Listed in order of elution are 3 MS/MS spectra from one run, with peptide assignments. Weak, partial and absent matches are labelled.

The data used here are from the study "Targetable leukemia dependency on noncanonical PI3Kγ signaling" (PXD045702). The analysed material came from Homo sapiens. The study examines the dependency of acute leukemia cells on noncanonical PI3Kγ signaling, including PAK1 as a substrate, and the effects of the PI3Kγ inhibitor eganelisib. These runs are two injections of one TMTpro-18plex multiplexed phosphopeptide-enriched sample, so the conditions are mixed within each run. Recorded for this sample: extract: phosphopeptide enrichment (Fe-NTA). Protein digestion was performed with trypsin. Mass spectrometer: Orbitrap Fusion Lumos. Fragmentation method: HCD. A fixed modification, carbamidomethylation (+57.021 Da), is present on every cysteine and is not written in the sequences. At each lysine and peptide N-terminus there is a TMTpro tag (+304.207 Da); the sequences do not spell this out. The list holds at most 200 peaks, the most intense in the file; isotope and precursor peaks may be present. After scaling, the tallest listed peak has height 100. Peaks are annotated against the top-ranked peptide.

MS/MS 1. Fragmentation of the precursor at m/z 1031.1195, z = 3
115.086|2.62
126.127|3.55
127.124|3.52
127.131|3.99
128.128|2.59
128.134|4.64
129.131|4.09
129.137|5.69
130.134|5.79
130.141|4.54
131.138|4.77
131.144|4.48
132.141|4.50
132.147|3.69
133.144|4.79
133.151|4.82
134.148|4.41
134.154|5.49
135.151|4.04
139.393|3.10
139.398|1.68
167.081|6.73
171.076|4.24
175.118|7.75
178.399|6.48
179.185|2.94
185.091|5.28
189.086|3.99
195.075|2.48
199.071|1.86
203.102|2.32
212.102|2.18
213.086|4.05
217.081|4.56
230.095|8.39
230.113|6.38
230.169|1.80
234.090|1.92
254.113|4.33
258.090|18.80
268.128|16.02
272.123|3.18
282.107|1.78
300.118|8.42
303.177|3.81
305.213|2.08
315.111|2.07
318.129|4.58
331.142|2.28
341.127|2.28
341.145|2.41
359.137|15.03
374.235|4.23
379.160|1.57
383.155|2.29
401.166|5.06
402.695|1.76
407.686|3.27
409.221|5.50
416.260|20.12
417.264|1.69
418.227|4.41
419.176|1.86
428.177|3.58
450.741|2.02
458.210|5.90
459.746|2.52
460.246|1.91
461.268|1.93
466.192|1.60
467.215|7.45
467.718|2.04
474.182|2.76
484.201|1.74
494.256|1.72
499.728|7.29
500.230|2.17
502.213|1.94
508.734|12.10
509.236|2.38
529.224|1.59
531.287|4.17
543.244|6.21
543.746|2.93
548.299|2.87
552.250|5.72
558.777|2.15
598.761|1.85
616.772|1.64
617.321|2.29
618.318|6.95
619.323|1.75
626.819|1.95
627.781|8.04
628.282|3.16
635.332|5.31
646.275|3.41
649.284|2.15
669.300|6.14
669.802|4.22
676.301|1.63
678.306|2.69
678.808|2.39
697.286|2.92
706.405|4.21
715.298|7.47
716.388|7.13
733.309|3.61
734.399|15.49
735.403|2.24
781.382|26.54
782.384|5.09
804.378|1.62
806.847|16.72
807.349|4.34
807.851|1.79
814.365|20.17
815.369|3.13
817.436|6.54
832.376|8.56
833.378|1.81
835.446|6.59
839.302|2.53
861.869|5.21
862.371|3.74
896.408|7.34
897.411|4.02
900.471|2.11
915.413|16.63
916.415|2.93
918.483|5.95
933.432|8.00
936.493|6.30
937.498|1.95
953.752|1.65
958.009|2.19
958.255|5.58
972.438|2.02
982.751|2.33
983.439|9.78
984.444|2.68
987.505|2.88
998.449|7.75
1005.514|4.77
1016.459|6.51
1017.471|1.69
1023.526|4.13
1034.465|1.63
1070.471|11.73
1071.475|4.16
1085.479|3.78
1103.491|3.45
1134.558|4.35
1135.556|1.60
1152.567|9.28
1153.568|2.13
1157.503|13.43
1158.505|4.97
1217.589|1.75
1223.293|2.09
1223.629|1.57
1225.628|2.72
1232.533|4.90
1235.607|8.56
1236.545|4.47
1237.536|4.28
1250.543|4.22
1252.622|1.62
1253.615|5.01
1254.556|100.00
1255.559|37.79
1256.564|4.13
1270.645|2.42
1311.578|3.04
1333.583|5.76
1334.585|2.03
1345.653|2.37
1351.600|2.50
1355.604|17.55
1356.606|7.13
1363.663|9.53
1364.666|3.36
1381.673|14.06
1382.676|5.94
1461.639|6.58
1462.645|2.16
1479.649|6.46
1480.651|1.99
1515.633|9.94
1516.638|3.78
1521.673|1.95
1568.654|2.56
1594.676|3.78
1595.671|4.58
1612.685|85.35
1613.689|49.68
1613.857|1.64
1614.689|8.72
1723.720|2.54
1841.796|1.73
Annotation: 175.118 -> y1 +R, 303.177 -> y2 +Q, 416.260 -> y3 +L, 531.287 -> y4 +D, 618.318 -> y5 +S, 781.382 -> y6 +Y, 896.408 -> y7 +D, 983.439 -> y8 +S, 1070.471 -> y9 +S, 1157.503 -> y10 +S, 1254.556 -> y11 +P, 627.781 -> y11^2, 1355.604 -> y12 +T, 678.306 -> y12^2, 1515.633 -> y13 +C, 1612.685 -> y14 +P, 806.847 -> y14^2, 1841.796 -> y16 +TQ, 646.275 -> b3 +S[+79.9663]SS, 733.309 -> b4 +S, 832.376 -> b5 +V, 1034.465 -> b7 +TT, 1250.543 -> b9 +SE, 1351.600 -> b10 +T, 1479.649 -> b11 +Q, 1236.545 -> y11-H2O, 669.300 -> y12-H2O^2, 1594.676 -> y14-H2O, 1595.671 -> y14-NH3, 1723.720 -> y15-NH3, 861.869 -> y15-H2O^2, 461.268 -> b2-H3PO4, 548.299 -> b3-H3PO4, 635.332 -> b4-H3PO4, 715.298 -> b4-H2O, 734.399 -> b5-H3PO4, 814.365 -> b5-H2O, 835.446 -> b6-H3PO4, 915.413 -> b6-H2O, 936.493 -> b7-H3PO4, 1016.459 -> b7-H2O, 1023.526 -> b8-H3PO4, 1103.491 -> b8-H2O, 1152.567 -> b9-H3PO4, 1232.533 -> b9-H2O, 1253.615 -> b10-H3PO4, 1333.583 -> b10-H2O, 1381.673 -> b11-H3PO4, 1461.639 -> b11-H2O, 804.378 -> a5, 998.449 -> parent-H3PO4^3, 167.081 -> internal PS-H2O, 171.076 -> internal TS-H2O, 185.091 -> internal PS, 189.086 -> internal TS, 199.071 -> internal SE-H2O, 203.102 -> internal TT, 212.102 -> internal TQ-H2O, 217.081 -> internal SE, 230.095 -> internal PC-CO, 230.113 -> internal TQ, 254.113 -> internal PSS-H2O, 258.090 -> internal PC, 272.123 -> internal PSS, 300.118 -> internal TSE-H2O, 318.129 -> internal TSE, 341.127 -> internal PCT-H2O, 359.137 -> internal PCT, 419.176 -> internal TTSE, 474.182 -> internal PSSSD, 305.213 -> whole tag, 126.127 -> tag reporter, 127.124 -> tag reporter, 127.131 -> tag reporter, 128.128 -> tag reporter, 128.134 -> tag reporter, 129.131 -> tag reporter, 129.137 -> tag reporter, 130.134 -> tag reporter, 130.141 -> tag reporter, 131.138 -> tag reporter, 131.144 -> tag reporter, 132.141 -> tag reporter, 132.147 -> tag reporter, 133.144 -> tag reporter, 133.151 -> tag reporter, 134.148 -> tag reporter, 134.154 -> tag reporter, 135.151 -> tag reporter, 417.264 -> y3 isotope, 619.323 -> y5 isotope, 628.282 -> y11^2 isotope, 669.802 -> y12-H2O^2 isotope, 678.808 -> y12^2 isotope, 735.403 -> b5-H3PO4 isotope, 782.384 -> y6 isotope, 807.349 -> y14^2 isotope, 807.851 -> y14^2 2nd isotope, 815.369 -> b5-H2O isotope, 833.378 -> b5 isotope, 862.371 -> y15-H2O^2 isotope, 897.411 -> y7 isotope, 916.415 -> b6-H2O isotope, 937.498 -> b7-H3PO4 isotope, 984.444 -> y8 isotope, 1017.471 -> b7-H2O isotope, 1071.475 -> y9 isotope, 1153.568 -> b9-H3PO4 isotope, 1158.505 -> y10 isotope, 1255.559 -> y11 isotope, 1256.564 -> y11 2nd isotope, 1334.585 -> b10-H2O isotope, 1356.606 -> y12 isotope, 1382.676 -> b11-H3PO4 isotope, 1462.645 -> b11-H2O isotope, 1480.651 -> b11 isotope, 1516.638 -> y13 isotope, 1613.689 -> y14 isotope, 1614.689 -> y14 2nd isotope
Candidates, best first:
1. S[+79.9663]SSSVTTSETQPCTPSSSDYSDLQR | 65%
2. SS[+79.9663]SSVTTSETQPCTPSSSDYSDLQR | 20%
3. SSS[+79.9663]SVTTSETQPCTPSSSDYSDLQR | 10%
Too few site-determining ions to place the modification firmly.

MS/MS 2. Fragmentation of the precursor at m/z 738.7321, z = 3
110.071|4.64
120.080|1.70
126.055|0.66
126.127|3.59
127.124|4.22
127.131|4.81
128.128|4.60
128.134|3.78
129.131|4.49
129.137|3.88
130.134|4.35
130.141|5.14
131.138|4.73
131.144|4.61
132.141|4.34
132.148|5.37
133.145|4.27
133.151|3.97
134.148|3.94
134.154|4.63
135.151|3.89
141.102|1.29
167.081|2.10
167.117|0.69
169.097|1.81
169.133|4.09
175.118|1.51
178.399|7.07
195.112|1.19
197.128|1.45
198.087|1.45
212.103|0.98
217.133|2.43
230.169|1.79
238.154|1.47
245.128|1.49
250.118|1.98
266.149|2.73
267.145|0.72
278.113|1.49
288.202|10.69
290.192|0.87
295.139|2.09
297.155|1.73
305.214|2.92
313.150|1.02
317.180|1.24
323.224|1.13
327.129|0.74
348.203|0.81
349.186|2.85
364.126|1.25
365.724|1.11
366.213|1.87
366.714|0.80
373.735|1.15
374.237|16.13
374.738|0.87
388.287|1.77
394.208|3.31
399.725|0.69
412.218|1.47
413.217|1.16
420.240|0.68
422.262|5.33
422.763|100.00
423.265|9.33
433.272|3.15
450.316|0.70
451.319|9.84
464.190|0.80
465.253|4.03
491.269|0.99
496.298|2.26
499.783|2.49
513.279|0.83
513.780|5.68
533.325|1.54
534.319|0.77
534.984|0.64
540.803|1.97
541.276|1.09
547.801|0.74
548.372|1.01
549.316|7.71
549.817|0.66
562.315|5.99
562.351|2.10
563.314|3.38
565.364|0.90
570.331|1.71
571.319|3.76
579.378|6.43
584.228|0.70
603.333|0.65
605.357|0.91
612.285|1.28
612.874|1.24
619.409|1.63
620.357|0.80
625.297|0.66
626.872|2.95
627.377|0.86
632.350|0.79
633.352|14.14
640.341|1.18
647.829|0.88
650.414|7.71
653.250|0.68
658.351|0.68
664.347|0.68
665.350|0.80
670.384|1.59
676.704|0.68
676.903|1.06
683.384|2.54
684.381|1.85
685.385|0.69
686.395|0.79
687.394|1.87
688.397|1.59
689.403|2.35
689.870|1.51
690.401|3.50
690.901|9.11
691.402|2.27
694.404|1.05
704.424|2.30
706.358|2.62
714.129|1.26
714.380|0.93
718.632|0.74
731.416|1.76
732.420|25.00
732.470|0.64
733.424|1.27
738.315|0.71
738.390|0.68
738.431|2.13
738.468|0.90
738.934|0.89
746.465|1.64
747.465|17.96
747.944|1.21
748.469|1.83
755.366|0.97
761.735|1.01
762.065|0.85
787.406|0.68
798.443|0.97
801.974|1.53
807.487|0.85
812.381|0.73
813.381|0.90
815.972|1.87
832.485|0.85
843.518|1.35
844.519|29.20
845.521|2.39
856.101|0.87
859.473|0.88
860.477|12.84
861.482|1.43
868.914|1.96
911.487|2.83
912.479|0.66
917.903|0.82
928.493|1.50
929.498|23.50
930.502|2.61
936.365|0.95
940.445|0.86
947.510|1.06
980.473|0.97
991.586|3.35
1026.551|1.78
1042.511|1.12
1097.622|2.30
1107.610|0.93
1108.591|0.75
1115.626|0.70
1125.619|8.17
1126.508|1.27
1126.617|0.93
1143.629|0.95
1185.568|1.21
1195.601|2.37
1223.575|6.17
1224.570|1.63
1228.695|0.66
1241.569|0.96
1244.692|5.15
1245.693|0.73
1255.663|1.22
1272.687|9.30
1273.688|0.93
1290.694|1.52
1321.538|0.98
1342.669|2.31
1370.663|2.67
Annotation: 451.319 -> y1 +K, 579.378 -> y2 +Q, 290.192 -> y2^2, 650.414 -> y3 +A, 747.465 -> y4 +P, 374.237 -> y4^2, 844.519 -> y5 +P, 422.763 -> y5^2, 991.586 -> y6 +F, 496.298 -> y6^2, 433.272 -> b1 +Q, 562.315 -> b2 +E, 633.352 -> b3 +A, 732.420 -> b4 +V, 860.477 -> b5 +Q, 1370.663 -> b9, 562.351 -> y2-NH3, 365.724 -> y4-NH3^2, 929.498 -> b6-H3PO4, 1026.551 -> b7-H3PO4, 1125.619 -> b8-H3PO4, 1272.687 -> b9-H3PO4, 534.319 -> a2, 605.357 -> a3, 704.424 -> a4, 832.485 -> a5, 1342.669 -> a9, 141.102 -> internal PA-CO, 167.117 -> internal PP-CO, 169.097 -> internal PA, 169.133 -> internal PV-CO, 195.112 -> internal PP, 197.128 -> internal PV, 217.133 -> internal FP-CO, 245.128 -> internal FP, 266.149 -> internal PPA, 297.155 -> internal PAQ, 364.126 -> internal S[+79.9663]PV, 394.208 -> internal PPAQ, 413.217 -> internal FPPA, 120.080 -> immonium F, 305.214 -> whole tag, 126.127 -> tag reporter, 127.124 -> tag reporter, 127.131 -> tag reporter, 128.128 -> tag reporter, 128.134 -> tag reporter, 129.131 -> tag reporter, 129.137 -> tag reporter, 130.134 -> tag reporter, 130.141 -> tag reporter, 131.138 -> tag reporter, 131.144 -> tag reporter, 132.141 -> tag reporter, 132.148 -> tag reporter, 133.145 -> tag reporter, 133.151 -> tag reporter, 134.148 -> tag reporter, 134.154 -> tag reporter, 135.151 -> tag reporter, 374.738 -> y4^2 isotope, 423.265 -> y5^2 isotope, 563.314 -> b2 isotope, 733.424 -> b4 isotope, 748.469 -> y4 isotope, 845.521 -> y5 isotope, 861.482 -> b5 isotope, 930.502 -> b6-H3PO4 isotope, 1126.617 -> b8-H3PO4 isotope, 1273.688 -> b9-H3PO4 isotope
Candidates, best first:
1. QEAVQS[+79.9663]PVFPPAQK | 99%

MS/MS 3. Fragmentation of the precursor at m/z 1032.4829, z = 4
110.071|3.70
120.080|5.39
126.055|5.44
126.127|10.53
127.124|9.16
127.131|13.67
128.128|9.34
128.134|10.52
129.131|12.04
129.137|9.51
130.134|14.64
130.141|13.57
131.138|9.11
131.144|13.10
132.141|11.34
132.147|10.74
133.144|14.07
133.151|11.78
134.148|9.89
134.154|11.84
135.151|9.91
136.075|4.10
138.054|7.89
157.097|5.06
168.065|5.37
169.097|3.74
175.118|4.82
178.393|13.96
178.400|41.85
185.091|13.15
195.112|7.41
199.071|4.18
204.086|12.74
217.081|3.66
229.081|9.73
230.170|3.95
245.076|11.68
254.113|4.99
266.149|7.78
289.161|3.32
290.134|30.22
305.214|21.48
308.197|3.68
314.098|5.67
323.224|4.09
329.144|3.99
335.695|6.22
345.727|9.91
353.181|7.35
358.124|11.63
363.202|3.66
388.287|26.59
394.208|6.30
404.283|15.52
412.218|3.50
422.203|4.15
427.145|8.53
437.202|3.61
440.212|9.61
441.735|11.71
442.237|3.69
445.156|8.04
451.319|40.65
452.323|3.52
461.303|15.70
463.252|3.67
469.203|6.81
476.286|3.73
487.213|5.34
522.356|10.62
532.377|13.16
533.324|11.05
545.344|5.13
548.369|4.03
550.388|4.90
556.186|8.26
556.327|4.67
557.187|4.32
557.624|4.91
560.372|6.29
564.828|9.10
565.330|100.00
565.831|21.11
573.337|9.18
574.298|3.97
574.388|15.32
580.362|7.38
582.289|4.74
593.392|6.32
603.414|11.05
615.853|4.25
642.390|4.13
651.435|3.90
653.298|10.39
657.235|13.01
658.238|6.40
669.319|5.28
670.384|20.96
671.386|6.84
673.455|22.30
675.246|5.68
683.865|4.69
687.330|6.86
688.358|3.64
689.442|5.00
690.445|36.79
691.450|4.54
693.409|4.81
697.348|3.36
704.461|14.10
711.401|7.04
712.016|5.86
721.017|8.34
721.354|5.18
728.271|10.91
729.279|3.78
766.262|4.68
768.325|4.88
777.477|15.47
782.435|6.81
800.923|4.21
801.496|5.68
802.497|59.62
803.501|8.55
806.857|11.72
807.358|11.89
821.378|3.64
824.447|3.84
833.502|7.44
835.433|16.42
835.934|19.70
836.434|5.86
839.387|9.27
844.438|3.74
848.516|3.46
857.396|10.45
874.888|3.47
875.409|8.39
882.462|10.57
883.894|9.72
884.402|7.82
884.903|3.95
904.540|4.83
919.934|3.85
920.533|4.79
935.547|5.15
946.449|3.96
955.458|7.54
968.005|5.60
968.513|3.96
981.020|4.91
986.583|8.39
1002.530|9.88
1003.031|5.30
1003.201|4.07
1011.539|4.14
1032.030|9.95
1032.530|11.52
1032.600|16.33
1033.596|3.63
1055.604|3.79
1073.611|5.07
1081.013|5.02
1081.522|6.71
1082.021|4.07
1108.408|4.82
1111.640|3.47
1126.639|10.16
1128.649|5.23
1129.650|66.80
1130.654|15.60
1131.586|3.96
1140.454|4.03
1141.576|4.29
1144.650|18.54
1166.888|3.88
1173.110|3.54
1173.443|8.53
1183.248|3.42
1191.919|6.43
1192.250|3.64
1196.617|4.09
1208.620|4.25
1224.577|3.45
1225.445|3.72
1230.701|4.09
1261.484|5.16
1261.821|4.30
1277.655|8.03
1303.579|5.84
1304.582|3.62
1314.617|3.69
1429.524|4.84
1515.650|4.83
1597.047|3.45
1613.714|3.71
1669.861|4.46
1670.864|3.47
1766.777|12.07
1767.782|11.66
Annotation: 451.319 -> y1 +K, 522.356 -> y2 +A, 593.392 -> y3 +A, 690.445 -> y4 +P, 345.727 -> y4^2, 777.477 -> y5 +S, 848.516 -> y6 +A, 935.547 -> y7 +S, 1129.650 -> y9 +PP, 565.330 -> y9^2, 1230.701 -> y10 +T, 615.853 -> y10^2, 1002.530 -> y19^2, 404.283 -> b1 +V, 461.303 -> b2 +G, 574.388 -> b3 +I, 673.455 -> b4 +V, 802.497 -> b5 +E, 986.583 -> b7 +PS, 1073.611 -> b8 +S, 1144.650 -> b9 +A, 1111.640 -> y9-H2O, 556.327 -> y9-H2O^2, 1055.604 -> b8-H2O, 1126.639 -> b9-H2O, 329.144 -> internal PSGS, 353.181 -> internal PPSA, 440.212 -> internal PPSAS, 487.213 -> internal PSGSGT, 305.214 -> whole tag, 126.127 -> tag reporter, 127.124 -> tag reporter, 127.131 -> tag reporter, 128.128 -> tag reporter, 128.134 -> tag reporter, 129.131 -> tag reporter, 129.137 -> tag reporter, 130.134 -> tag reporter, 130.141 -> tag reporter, 131.138 -> tag reporter, 131.144 -> tag reporter, 132.141 -> tag reporter, 132.147 -> tag reporter, 133.144 -> tag reporter, 133.151 -> tag reporter, 134.148 -> tag reporter, 134.154 -> tag reporter, 135.151 -> tag reporter, 452.323 -> y1 isotope, 565.831 -> y9^2 isotope, 691.450 -> y4 isotope, 803.501 -> b5 isotope, 1003.031 -> y19^2 isotope, 1130.654 -> y9 isotope
Candidates, best first:
1. VGIVEPSSATS[+79.9663]GDS[+79.9663]DDAAPSGSGTLSSTPPSASPAAK | 20%
2. VGIVEPSSAT[+79.9663]S[+79.9663]GDSDDAAPSGSGTLSSTPPSASPAAK | 5%
3. anything else | 75%
Too few site-determining ions to place the modification firmly.